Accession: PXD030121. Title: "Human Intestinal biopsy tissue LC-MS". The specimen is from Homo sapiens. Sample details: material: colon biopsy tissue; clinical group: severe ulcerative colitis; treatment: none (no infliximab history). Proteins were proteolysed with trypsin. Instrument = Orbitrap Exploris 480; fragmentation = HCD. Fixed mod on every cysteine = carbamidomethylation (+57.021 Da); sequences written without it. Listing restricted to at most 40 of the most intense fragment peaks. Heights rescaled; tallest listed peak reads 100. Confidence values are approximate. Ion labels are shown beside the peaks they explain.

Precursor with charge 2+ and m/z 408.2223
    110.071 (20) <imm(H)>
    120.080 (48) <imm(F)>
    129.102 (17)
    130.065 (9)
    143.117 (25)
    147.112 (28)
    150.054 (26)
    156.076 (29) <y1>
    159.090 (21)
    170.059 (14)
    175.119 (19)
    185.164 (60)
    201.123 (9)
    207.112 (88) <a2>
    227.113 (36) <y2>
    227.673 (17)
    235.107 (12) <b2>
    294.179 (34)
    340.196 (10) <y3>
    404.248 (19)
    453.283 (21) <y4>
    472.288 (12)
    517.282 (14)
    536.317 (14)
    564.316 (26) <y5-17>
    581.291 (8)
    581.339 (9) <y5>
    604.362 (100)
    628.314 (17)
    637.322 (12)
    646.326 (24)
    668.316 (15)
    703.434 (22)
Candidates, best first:
* SFQIIAH (very high)
Chemical formula: C38H58N10O10
Calculated mass: 814.4337 Da
Precursor mass error: -4.5 ppm
Explained intensity: 36%
Bond coverage: 5 of 6
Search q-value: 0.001
Residues the ladder does not order: S1-F2